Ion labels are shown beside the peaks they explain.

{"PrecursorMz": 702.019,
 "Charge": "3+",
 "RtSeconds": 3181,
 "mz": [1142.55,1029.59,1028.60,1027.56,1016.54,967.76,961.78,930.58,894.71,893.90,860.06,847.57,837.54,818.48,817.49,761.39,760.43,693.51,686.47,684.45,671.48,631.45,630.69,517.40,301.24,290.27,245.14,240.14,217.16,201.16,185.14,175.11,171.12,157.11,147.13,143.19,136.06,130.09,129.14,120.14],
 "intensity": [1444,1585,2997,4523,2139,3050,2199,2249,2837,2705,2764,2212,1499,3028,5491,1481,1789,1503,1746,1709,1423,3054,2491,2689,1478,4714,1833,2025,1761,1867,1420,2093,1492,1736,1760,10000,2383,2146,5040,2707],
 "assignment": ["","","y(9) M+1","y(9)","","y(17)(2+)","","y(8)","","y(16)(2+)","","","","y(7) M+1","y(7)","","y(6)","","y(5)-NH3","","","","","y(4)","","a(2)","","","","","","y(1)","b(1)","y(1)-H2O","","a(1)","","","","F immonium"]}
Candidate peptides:
- [Carbamidomethyl]-LFNSGEKDEPLGGWTIQR 0.40
- something unlisted 0.60
Measured neutral mass: 2103.035 Da

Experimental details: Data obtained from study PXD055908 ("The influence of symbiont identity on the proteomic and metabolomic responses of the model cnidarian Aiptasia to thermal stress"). The analysed material came from Exaiptasia diaphana. Sample details: material: host tissue fraction (symbionts removed). Enzymatic digestion was performed using trypsin. MS instrument: Orbitrap Fusion Lumos | fragmentation: HCD. Fragments were measured at unit resolution, so match them within 0.5 m/z.